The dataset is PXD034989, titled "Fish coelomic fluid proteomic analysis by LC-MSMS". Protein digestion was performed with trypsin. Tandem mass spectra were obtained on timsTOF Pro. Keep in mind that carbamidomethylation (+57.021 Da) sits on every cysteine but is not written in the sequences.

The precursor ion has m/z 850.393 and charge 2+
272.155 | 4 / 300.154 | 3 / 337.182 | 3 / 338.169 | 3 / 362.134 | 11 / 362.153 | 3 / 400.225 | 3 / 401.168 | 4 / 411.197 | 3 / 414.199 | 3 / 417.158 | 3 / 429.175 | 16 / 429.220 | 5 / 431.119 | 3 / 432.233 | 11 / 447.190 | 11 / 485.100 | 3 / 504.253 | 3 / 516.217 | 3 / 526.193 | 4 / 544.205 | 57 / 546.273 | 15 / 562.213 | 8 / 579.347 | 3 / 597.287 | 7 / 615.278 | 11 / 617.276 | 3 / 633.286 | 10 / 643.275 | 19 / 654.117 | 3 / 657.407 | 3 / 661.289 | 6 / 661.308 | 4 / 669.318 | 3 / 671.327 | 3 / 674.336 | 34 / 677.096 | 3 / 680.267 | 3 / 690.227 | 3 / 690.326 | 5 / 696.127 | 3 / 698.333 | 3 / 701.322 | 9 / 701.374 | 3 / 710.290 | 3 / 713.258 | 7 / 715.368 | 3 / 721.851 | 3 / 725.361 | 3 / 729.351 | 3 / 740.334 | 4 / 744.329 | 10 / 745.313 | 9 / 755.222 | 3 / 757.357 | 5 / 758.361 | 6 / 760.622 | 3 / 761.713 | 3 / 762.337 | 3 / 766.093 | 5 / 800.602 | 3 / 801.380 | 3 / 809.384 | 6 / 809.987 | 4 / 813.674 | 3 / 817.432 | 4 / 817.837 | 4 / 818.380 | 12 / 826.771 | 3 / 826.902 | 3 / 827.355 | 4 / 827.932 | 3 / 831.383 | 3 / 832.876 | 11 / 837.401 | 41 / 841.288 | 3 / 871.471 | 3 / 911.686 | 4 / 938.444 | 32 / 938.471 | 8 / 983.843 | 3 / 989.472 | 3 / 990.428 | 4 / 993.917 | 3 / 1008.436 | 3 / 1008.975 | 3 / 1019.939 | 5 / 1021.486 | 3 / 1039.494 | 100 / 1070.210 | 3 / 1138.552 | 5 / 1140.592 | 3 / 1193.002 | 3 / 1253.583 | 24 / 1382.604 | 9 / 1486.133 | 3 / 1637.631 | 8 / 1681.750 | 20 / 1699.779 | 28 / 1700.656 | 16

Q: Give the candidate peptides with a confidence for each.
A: EGLM(ox)DVTTYQNWAR (confidence 0.99)

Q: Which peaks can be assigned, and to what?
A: 432.233: y3, 546.273: y4, 674.336: y5, 837.401: y6, 938.444: y7, 1039.494: y8, 1138.552: y9, 1253.583: y10, 757.357: y12(2+), 300.154: b3, 447.190: b4, 562.213: b5, 661.289: b6, 762.337: b7, 1021.486: y8-H2O, 1382.604: y11-H2O, 725.361: y12-CH4SO(2+), 429.175: b4-H2O, 544.205: b5-H2O, 597.287: b6-CH4SO, 643.275: b6-H2O, 698.333: b7-CH4SO, 744.329: b7-H2O, 1008.436: b9-H2O, 633.286: a6, 1699.779: p, 362.134: int M(ox)DV

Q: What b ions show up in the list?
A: b3, b4, b5, b6 and b7.

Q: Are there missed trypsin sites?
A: None present.

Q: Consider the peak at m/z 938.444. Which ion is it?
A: The peak at m/z 938.444 comes from y7, that is, the last 7 residues (TYQNWAR), charge 1+.

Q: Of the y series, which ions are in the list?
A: y3, y4, y5, y6, y7, y8, y9, y10 and y12.